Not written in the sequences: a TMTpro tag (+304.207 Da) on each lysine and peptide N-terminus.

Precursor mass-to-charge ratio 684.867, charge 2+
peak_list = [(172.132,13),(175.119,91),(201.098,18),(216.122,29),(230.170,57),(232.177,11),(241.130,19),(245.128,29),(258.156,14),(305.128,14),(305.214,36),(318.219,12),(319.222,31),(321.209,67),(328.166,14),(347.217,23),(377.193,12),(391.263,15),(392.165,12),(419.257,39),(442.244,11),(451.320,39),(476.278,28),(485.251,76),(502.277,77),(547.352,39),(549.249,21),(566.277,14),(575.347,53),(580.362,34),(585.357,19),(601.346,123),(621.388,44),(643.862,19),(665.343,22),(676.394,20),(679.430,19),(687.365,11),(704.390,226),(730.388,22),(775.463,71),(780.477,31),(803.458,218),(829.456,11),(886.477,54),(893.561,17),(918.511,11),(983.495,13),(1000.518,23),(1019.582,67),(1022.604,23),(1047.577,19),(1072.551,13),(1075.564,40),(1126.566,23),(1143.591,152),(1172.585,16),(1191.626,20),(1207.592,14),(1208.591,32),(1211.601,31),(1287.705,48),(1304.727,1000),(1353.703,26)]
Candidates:
- NGVEVPFM(ox)R (0.99)
Chemical formula: C54[13C]7H98N14[15N]2O17S
Theoretical neutral mass: 1367.7192 Da
Matched intensity: 38%
Cleavages seen: 7 of 8
Taxon: Mus musculus
Neutral mass: 1367.719 Da
Order not shown by the fragments: P6-F7
Assigned peaks: 704.390 is b4, 803.458 is b5, 601.346 is y5-CH4SO, 175.119 is y1, 502.277 is y4-CH4SO, 775.463 is a5, 1019.582 is a7, 886.477 is y8-CH4SO, 575.347 is b3, 547.352 is a3, 419.257 is b1, 305.214 is tag ion, 476.278 is b2, 730.388 is y6-CH4SO, 665.343 is y5, 549.249 is y4-NH3, 676.394 is a4, 1047.577 is b7, 391.263 is a1, 566.277 is y4, 305.128 is y2-NH3, 258.156 is y2-CH4SO, 392.165 is internal PFM(ox), 687.365 is b4-NH3, 829.456 is y7-CH4SO

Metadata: Species of origin: Mus musculus. The protease used was trypsin. Acquisition instrument: Orbitrap Fusion Lumos.